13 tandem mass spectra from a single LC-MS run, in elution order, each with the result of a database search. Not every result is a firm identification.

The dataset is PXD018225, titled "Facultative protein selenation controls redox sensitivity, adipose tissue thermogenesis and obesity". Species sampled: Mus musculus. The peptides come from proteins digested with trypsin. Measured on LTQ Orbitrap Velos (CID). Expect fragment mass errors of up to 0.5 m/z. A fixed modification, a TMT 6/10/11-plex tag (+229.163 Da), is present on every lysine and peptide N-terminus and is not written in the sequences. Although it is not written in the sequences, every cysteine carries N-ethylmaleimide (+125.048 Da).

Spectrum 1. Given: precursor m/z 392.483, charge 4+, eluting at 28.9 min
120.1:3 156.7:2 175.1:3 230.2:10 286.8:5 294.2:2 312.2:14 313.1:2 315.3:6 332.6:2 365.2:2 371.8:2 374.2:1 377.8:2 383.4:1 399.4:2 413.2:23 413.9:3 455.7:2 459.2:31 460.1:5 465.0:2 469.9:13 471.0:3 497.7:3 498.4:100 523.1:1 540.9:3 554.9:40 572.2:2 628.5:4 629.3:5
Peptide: RPEAAALGLFHR
How sure: 99%
Runners-up: none close
Molecular formula: C68[13C]4H116N21[15N]O17; Explained intensity: 89%; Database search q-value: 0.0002; Protein match: Mitochondrial potassium channel (Ccdc51, Q3URS9); Taxon: Mus musculus
What each peak is: [(175.1, "y_1"), (312.2, "y_2"), (459.2, "y_3"), (230.2, "y_3^2"), (572.2, "y_4"), (286.8, "y_4^2"), (629.3, "y_5"), (315.3, "y_5^2"), (377.8, "b_5^2"), (413.2, "b_6^2"), (469.9, "b_7^2"), (498.4, "b_8^2"), (554.9, "b_9^2"), (628.5, "b_10^2"), (120.1, "imm. F"), (460.1, "y_3+i")]

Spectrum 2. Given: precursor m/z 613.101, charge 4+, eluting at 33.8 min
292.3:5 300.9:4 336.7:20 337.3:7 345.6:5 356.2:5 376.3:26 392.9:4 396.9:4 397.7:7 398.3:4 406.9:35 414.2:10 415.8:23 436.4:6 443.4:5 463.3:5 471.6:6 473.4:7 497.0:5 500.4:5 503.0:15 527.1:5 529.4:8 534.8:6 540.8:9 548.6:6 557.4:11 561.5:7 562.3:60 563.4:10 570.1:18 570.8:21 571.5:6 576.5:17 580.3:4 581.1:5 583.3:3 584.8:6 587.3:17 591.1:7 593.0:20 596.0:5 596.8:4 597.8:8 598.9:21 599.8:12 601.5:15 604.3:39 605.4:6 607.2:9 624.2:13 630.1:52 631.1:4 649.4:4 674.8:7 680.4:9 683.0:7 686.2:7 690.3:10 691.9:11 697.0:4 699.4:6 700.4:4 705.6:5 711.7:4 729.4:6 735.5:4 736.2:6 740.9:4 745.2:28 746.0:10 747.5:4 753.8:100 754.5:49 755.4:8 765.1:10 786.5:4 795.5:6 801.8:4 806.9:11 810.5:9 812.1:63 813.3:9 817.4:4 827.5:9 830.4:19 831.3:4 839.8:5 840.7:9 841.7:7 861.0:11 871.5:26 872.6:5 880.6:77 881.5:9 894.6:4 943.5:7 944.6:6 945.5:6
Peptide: NVGTQTLPTRPLDHQWK
How sure: 99%
Runners-up: none close
Molecular formula: C104[13C]8H179N29[15N]2O30; Explained intensity: 39%; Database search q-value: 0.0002; Protein match: Serine/threonine-protein kinase MRCK gamma (Cdc42bpg, Q80UW5); Taxon: Mus musculus
What each peak is: [(376.3, "y_1"), (562.3, "y_2"), (690.3, "y_3"), (827.5, "y_4"), (753.8, "y_10^2"), (540.8, "y_11^3"), (861.0, "y_12^2"), (443.4, "b_2"), (500.4, "b_3"), (601.5, "b_4"), (729.4, "b_5"), (830.4, "b_6"), (943.5, "b_7"), (812.1, "b_13^2"), (880.6, "b_14^2"), (630.1, "b_15^3"), (810.5, "y_11^2 or y_4-NH3"), (563.4, "y_2+i"), (831.3, "b_6+i")]

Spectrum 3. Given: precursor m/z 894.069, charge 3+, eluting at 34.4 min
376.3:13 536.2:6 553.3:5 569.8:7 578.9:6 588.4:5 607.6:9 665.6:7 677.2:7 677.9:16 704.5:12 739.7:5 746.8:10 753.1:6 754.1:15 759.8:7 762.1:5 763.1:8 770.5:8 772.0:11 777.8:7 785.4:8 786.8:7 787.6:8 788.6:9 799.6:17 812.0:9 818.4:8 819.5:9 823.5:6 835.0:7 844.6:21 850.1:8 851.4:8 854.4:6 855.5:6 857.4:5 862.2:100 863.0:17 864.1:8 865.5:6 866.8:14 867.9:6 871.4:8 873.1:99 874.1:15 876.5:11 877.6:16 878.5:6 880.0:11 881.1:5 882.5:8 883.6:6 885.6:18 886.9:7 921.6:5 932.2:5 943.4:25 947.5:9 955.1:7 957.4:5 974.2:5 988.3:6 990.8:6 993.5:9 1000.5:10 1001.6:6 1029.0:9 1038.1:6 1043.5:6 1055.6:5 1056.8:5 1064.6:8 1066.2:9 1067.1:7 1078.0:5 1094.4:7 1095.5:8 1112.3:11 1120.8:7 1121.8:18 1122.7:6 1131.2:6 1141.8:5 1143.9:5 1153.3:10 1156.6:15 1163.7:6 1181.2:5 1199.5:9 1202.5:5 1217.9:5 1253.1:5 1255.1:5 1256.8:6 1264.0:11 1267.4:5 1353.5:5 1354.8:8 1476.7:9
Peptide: M(ox)QAQMQMQMQGGDSDSGALGQHV
How sure: 45%
Runners-up: MQAQMQM(ox)QMQGGDSDSGALGQHV 30%; MQAQMQMQM(ox)QGGDSDSGALGQHV 10%
Protein match: Septin-2 (Septin2, P42208); Taxon: Mus musculus
What each peak is, assuming the first: [(553.3, "y_5"), (1199.5, "y_13"), (704.5, "b_4"), (1094.4, "b_7"), (1353.5, "b_9"), (1000.5, "b_16^2"), (1029.0, "b_17^2"), (818.4, "b_5-NH3")]

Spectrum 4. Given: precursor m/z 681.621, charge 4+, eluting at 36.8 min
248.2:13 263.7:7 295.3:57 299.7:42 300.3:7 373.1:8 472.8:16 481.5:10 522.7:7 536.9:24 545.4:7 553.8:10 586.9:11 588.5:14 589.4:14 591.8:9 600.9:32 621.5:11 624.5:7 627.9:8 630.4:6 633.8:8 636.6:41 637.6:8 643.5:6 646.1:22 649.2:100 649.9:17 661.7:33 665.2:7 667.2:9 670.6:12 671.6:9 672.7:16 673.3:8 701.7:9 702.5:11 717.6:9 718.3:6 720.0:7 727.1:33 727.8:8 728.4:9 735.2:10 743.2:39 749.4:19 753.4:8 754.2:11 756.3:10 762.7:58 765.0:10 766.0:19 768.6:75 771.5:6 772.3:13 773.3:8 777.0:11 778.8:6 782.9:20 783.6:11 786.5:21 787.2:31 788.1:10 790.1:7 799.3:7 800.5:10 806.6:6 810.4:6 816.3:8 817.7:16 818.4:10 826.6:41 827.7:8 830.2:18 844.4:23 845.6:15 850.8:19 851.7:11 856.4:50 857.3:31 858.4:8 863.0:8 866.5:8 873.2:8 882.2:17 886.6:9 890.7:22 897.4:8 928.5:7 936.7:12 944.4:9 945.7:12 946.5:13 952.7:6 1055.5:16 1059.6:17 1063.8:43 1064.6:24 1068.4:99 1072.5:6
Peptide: RPDFAQQQAMQQLTFDGKR
How sure: 99%
Runners-up: none close
Molecular formula: C113[13C]8H193N33[15N]2O34S; Explained intensity: 35%; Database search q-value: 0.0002; Protein match: pre-mRNA 3' end processing protein WDR33 (Wdr33, Q8K4P0); Taxon: Mus musculus
What each peak is: [(295.3, "y_3^2"), (952.7, "y_6"), (661.7, "y_9^2"), (727.1, "y_10^2"), (762.7, "y_11^2"), (826.6, "y_12^2"), (890.7, "y_13^2"), (1063.8, "y_16^2"), (299.7, "b_3^2"), (944.4, "b_6"), (472.8, "b_6^2"), (1072.5, "b_7"), (536.9, "b_7^2"), (600.9, "b_8^2"), (636.6, "b_9^2"), (766.0, "b_11^2"), (830.2, "b_12^2"), (886.6, "b_13^2"), (1068.4, "b_16^2"), (753.4, "y_11-H2O^2")]

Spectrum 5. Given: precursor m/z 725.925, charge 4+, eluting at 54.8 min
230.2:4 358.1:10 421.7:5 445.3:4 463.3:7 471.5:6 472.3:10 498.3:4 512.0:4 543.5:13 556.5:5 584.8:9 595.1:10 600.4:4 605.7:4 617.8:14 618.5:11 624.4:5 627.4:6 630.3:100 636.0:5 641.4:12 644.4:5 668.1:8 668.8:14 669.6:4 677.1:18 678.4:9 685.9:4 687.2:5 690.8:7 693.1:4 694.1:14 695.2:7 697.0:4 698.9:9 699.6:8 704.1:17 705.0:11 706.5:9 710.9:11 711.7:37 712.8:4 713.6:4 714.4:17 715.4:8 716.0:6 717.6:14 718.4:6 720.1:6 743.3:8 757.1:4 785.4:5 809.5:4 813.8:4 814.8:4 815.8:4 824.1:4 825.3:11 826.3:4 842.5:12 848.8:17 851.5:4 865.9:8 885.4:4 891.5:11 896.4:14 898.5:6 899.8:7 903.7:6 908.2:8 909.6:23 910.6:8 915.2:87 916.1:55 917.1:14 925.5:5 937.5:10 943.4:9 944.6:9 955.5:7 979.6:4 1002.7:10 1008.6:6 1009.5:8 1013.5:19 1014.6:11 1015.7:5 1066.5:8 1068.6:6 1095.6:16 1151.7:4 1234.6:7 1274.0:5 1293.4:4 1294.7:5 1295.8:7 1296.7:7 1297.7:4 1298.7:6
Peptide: QIQDAIDMEKAQQALVQKR
How sure: 99%
Runners-up: none close
Molecular formula: C117[13C]12H221N32[15N]3O37S; Explained intensity: 37%; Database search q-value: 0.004; Protein match: ATP synthase peripheral stalk subunit b, mitochondrial (Atp5pb, Q9CQQ7); Taxon: Mus musculus
What each peak is: [(943.4, "y_6"), (472.3, "y_6^2"), (636.0, "y_9^2"), (543.5, "y_10^3"), (630.3, "y_12^3"), (668.8, "y_13^3"), (706.5, "y_14^3"), (1151.7, "y_16^2"), (848.8, "y_18^3"), (358.1, "b_1"), (471.5, "b_2"), (714.4, "b_4"), (785.4, "b_5"), (898.5, "b_6"), (1013.5, "b_7"), (851.5, "b_11^2"), (915.2, "b_12^2"), (979.6, "b_13^2"), (909.6, "b_18^3"), (715.4, "b_4+i"), (1014.6, "b_7+i")]

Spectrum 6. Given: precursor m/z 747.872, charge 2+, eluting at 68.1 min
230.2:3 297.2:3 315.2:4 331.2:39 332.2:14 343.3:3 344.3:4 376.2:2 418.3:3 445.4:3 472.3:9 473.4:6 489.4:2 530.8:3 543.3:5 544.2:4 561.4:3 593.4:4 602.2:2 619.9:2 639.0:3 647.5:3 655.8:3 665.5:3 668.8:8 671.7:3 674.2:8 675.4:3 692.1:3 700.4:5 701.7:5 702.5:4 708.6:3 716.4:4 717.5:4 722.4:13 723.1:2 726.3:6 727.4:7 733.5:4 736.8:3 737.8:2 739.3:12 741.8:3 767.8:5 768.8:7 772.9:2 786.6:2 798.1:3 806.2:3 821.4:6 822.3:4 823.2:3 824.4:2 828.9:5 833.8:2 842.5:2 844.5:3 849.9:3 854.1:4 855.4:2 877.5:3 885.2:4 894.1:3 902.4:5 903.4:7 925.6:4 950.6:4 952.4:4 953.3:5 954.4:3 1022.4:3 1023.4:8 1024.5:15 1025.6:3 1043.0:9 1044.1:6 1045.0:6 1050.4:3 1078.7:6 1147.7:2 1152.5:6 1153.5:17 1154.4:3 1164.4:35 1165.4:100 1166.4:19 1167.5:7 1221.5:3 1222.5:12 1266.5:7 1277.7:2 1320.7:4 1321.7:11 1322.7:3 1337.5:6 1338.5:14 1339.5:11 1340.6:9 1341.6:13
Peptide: LEAMCFDGVR
How sure: 99%
Runners-up: none close
Molecular formula: C62[13C]4H104N15[15N]O19S2; Explained intensity: 21%; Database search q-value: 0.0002
What each peak is: [(331.2, "y_3"), (821.4, "y_6"), (952.4, "y_7"), (1023.4, "y_8"), (1152.5, "y_9"), (343.3, "b_1"), (472.3, "b_2"), (543.3, "b_3"), (674.2, "b_4"), (902.4, "b_5"), (1164.4, "b_7"), (1221.5, "b_8"), (1320.7, "b_9"), (315.2, "a_1")]

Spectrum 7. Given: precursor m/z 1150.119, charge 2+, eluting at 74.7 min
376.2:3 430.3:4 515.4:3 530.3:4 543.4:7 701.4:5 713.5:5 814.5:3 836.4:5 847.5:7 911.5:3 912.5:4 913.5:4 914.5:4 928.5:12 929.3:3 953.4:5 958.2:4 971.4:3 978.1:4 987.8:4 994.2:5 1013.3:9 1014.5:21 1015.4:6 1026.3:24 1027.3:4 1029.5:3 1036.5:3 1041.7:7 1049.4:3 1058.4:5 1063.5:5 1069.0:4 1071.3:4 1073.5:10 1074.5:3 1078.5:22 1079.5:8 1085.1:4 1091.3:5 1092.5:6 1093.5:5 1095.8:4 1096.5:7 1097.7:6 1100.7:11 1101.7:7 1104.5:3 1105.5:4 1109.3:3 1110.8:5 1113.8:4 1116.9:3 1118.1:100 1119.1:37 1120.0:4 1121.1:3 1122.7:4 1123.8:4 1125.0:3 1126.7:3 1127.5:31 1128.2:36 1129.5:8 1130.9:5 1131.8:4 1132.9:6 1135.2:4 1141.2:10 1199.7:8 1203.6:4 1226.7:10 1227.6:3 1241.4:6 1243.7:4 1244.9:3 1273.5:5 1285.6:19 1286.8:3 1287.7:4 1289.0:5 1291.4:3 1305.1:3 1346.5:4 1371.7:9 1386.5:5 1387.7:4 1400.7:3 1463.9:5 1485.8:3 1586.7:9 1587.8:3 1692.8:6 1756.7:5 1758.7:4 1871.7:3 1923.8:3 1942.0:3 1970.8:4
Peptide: VVLGDSVDGGGADQLGGVAEVR
How sure: 90%
Runners-up: none close
Molecular formula: C94[13C]4H164N27[15N]O35; Explained intensity: 23%; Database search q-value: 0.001; Protein match: Guided entry of tail-anchored proteins factor CAMLG (Camlg, P49070); Taxon: Mus musculus
What each peak is: [(928.5, "y_9"), (1285.6, "y_14"), (1400.7, "y_15"), (1586.7, "y_17"), (1758.7, "y_19"), (1970.8, "y_21"), (713.5, "b_5"), (1014.5, "b_8"), (1371.7, "b_13"), (911.5, "y_9-NH3"), (1026.3, "y_10-NH3"), (1096.5, "y_11-H2O"), (1100.7, "a_10"), (1141.2, "precursor-H2O^2"), (929.3, "y_9+i"), (1015.4, "b_8+i"), (1027.3, "y_10-NH3+i"), (1097.7, "y_11-H2O+i"), (1286.8, "y_14+i"), (1587.8, "y_17+i")]

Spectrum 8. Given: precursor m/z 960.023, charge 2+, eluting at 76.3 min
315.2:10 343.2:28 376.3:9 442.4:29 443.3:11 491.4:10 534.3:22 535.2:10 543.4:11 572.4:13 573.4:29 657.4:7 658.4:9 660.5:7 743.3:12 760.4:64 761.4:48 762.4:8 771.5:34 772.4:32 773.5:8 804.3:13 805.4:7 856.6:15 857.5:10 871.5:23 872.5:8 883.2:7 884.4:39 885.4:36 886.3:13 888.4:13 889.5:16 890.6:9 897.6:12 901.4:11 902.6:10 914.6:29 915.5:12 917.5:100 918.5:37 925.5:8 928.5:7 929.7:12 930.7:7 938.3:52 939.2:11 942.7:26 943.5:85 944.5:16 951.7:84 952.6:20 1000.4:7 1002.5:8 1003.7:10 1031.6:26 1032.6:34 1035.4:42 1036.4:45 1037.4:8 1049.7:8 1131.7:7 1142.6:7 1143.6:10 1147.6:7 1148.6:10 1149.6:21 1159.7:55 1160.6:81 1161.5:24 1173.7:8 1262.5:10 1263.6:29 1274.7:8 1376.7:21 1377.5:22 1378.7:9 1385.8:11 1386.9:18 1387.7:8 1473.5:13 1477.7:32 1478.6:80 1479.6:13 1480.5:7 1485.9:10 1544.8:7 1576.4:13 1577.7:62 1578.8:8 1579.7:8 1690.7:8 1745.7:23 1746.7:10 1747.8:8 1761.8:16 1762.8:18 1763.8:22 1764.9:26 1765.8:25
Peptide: LVTNNIFQPEVMER
How sure: 99%
Runners-up: none close
Molecular formula: C82[13C]4H140N21[15N]O25S; Explained intensity: 26%; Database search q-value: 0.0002; Protein match: Erbin (Erbin, Q80TH2); Taxon: Mus musculus
What each peak is: [(534.3, "y_4"), (760.4, "y_6"), (888.4, "y_7"), (1035.4, "y_8"), (1148.6, "y_9"), (1262.5, "y_10"), (1376.7, "y_11"), (1477.7, "y_12"), (343.2, "b_1"), (442.4, "b_2"), (543.4, "b_3"), (657.4, "b_4"), (771.5, "b_5"), (884.4, "b_6"), (1031.6, "b_7"), (1159.7, "b_8"), (1385.8, "b_10"), (743.3, "y_6-NH3"), (1142.6, "b_8-NH3"), (315.2, "a_1"), (856.6, "a_6"), (443.3, "b_2+i"), (535.2, "y_4+i"), (1377.5, "y_11+i")]

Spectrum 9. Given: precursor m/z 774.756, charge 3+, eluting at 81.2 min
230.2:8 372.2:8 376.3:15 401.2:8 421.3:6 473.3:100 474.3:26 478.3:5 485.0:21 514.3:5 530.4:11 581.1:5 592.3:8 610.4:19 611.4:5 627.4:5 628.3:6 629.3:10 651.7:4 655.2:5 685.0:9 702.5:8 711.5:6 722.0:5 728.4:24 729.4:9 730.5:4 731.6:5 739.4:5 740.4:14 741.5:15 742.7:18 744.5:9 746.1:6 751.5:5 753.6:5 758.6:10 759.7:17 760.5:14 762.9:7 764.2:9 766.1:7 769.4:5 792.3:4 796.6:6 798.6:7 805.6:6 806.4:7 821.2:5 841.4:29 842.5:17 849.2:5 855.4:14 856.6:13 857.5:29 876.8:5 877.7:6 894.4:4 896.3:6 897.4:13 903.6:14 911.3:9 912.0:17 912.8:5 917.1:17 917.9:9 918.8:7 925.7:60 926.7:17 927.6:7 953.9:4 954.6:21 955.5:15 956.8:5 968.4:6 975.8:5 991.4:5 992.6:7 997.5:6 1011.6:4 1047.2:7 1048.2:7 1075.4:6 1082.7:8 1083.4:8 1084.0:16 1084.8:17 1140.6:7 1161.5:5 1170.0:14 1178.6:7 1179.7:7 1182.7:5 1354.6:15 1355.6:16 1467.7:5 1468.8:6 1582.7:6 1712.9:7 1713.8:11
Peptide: NADVVLLCGDLNMHPK
How sure: 99%
Runners-up: none close
Molecular formula: C96[13C]8H170N24[15N]2O29S2; Explained intensity: 44%; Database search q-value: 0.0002; Protein match: Sphingomyelin phosphodiesterase 2 (Smpd2, O70572); Taxon: Mus musculus
What each peak is: [(376.3, "y_1"), (473.3, "y_2"), (610.4, "y_3"), (855.4, "y_5"), (968.4, "y_6"), (485.0, "y_6^2"), (1140.6, "y_8"), (685.0, "y_9^2"), (897.4, "y_13^2"), (530.4, "b_3"), (629.3, "b_4"), (728.4, "b_5"), (841.4, "b_6"), (1182.7, "b_8"), (1354.6, "b_10"), (1467.7, "b_11"), (1712.9, "b_13"), (925.7, "b_14^2"), (741.5, "y_4 or y_10^2"), (954.6, "b_7 or y_14^2"), (474.3, "y_2+i"), (729.4, "b_5+i"), (842.5, "b_6+i"), (1355.6, "b_10+i"), (1468.8, "b_11+i")]

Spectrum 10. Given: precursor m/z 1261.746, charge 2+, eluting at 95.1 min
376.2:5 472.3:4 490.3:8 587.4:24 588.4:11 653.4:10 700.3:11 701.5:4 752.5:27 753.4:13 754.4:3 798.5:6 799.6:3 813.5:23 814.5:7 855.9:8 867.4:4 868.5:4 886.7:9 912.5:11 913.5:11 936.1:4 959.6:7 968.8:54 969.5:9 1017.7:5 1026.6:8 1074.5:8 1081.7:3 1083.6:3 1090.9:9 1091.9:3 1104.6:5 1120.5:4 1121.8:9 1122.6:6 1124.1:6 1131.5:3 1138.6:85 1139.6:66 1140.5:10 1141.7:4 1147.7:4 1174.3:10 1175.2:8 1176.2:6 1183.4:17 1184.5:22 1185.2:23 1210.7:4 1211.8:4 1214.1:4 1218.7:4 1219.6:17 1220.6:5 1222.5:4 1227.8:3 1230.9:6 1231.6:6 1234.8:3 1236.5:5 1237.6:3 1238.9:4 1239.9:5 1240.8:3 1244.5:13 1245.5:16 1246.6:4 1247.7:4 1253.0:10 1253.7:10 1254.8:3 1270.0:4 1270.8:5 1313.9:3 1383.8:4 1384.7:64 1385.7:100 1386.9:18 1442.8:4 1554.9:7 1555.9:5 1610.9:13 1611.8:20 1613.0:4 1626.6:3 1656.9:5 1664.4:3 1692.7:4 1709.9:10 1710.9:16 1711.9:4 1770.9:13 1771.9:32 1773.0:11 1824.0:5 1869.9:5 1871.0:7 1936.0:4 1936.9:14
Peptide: LEDLIVKDGLTDVYNK
How sure: 99%
Runners-up: none close
Molecular formula: C106[13C]12H195N22[15N]3O34; Explained intensity: 47%; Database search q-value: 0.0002; Protein match: Acetyl-CoA acetyltransferase, mitochondrial (Acat1, Q8QZT1); Taxon: Mus musculus
What each peak is: [(376.2, "y_1"), (490.3, "y_2"), (653.4, "y_3"), (752.5, "y_4"), (867.4, "y_5"), (1138.6, "y_8"), (1253.7, "y_9"), (1610.9, "y_10"), (1709.9, "y_11"), (1936.0, "y_13"), (968.8, "y_13^2"), (1090.9, "y_15^2"), (587.4, "b_3"), (700.3, "b_4"), (813.5, "b_5"), (912.5, "b_6"), (1270.0, "b_7"), (1384.7, "b_8"), (1554.9, "b_10"), (1770.9, "b_12"), (1869.9, "b_13"), (1120.5, "y_8-H2O"), (1236.5, "y_9-NH3"), (1253.0, "precursor-H2O^2"), (588.4, "b_3+i"), (701.5, "b_4+i"), (753.4, "y_4+i"), (814.5, "b_5+i"), (1139.6, "y_8+i"), (1237.6, "y_9-NH3+i"), (1254.8, "y_9+i"), (1555.9, "b_10+i"), (1871.0, "b_13+i")]

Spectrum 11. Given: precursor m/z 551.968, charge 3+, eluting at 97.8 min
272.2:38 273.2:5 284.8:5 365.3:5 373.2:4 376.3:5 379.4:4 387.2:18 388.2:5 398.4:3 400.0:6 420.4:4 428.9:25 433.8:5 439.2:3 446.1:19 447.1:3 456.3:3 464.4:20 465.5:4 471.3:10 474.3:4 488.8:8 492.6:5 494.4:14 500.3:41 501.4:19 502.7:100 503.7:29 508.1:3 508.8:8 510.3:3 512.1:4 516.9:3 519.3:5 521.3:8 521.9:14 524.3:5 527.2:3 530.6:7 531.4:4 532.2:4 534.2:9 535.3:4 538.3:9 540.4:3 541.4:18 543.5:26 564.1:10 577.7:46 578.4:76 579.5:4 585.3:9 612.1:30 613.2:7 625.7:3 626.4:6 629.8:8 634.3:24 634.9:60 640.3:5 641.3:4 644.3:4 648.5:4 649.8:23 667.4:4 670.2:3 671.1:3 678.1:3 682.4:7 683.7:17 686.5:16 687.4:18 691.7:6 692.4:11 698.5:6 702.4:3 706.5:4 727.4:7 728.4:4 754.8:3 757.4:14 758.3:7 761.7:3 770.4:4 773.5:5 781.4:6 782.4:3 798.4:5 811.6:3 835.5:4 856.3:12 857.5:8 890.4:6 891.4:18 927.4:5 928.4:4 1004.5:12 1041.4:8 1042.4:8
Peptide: DACLVANILDPR
How sure: 90%
Runners-up: none close
Molecular formula: C69[13C]4H121N18[15N]O22S; Explained intensity: 25%; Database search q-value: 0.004; Protein match: Vacuolar protein sorting-associated protein 53 homolog (Vps53, Q8CCB4); Taxon: Mus musculus
What each peak is: [(272.2, "y_2"), (387.2, "y_3"), (500.3, "y_4"), (727.4, "y_6"), (798.4, "y_7"), (644.3, "b_3"), (757.4, "b_4"), (856.3, "b_5"), (428.9, "b_5^2"), (464.4, "b_6^2"), (1041.4, "b_7"), (577.7, "b_8^2"), (634.3, "b_9^2"), (728.4, "y_6+i"), (758.3, "b_4+i"), (857.5, "b_5+i")]

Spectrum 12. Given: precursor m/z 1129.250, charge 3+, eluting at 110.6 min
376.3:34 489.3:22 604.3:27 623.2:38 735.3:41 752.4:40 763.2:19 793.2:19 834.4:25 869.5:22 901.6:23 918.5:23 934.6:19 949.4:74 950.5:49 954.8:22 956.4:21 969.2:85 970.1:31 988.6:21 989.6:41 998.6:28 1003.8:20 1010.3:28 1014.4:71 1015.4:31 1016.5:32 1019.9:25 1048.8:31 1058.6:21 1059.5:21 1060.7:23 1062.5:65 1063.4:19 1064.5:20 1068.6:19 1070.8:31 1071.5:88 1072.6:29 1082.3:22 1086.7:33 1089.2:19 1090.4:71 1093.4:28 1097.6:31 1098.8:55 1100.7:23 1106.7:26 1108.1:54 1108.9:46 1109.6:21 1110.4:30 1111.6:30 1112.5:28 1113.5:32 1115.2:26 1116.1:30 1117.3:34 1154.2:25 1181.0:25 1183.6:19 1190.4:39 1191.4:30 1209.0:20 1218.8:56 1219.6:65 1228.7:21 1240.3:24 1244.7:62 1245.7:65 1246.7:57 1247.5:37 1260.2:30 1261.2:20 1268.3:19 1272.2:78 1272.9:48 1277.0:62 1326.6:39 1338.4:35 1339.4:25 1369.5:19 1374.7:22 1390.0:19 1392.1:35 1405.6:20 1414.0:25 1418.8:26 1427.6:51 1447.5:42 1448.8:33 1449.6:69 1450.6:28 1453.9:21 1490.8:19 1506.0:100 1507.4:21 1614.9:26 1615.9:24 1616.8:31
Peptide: DMQMVDLQTGTPWESVTFTALGTDRK
How sure: 99%
Runners-up: none close
Molecular formula: C142[13C]8H239N35[15N]2O47S2; Explained intensity: 30%; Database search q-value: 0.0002; Protein match: Mitochondrial chaperone BCS1 (Bcs1l, Q9CZP5); Taxon: Mus musculus
What each peak is: [(376.3, "y_1"), (918.5, "y_6"), (989.6, "y_7"), (969.2, "y_15^2"), (1019.9, "y_16^2"), (1098.8, "y_18^2"), (1219.6, "y_20^2"), (1277.0, "y_21^2"), (1326.6, "y_22^2"), (1392.1, "y_23^2"), (604.3, "b_3"), (735.3, "b_4"), (834.4, "b_5"), (949.4, "b_6"), (1062.5, "b_7"), (1449.6, "b_11"), (1427.6, "b_24^2"), (1506.0, "b_25^2"), (1418.8, "b_24-H2O^2"), (950.5, "b_6+i"), (1063.4, "b_7+i"), (1450.6, "b_11+i")]

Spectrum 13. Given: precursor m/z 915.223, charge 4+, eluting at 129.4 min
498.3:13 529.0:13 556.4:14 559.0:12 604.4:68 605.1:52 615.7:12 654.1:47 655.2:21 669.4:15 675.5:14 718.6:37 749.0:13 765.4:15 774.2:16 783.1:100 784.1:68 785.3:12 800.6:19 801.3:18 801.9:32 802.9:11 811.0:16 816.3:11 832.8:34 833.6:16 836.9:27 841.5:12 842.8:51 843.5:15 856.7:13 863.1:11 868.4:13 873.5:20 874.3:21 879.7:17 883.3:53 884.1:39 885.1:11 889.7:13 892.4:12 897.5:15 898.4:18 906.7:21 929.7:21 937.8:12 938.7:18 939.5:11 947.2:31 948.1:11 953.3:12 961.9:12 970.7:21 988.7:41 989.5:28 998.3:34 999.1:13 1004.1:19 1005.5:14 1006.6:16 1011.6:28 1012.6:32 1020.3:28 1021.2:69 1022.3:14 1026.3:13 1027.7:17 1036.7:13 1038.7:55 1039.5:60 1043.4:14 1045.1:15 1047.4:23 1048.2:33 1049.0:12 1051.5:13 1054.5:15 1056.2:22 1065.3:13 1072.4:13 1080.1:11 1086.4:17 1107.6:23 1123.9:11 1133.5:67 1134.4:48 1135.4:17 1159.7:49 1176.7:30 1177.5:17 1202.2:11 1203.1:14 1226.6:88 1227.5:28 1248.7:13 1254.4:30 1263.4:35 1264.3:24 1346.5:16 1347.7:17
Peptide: AMFYMMEPSETAFQTVEEVPDYVKK
How sure: 99%
Runners-up: none close
Molecular formula: C158[13C]12H260N31[15N]3O48S3; Explained intensity: 30%; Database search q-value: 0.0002; Protein match: Alkylglycerol monooxygenase (Agmo, Q8BS35); Taxon: Mus musculus
What each peak is: [(832.8, "y_3"), (604.4, "y_6^2"), (654.1, "y_7^2"), (718.6, "y_8^2"), (783.1, "y_9^2"), (947.2, "y_12^2"), (1056.2, "y_14^2"), (1263.4, "y_18^2"), (842.8, "y_18^3"), (873.5, "b_5"), (1133.5, "b_7"), (998.3, "b_15^2"), (1176.7, "b_18^2"), (1038.7, "b_16-H2O^2"), (883.3, "b_13^2 or y_11^2"), (833.6, "y_3+i"), (1134.4, "b_7+i")]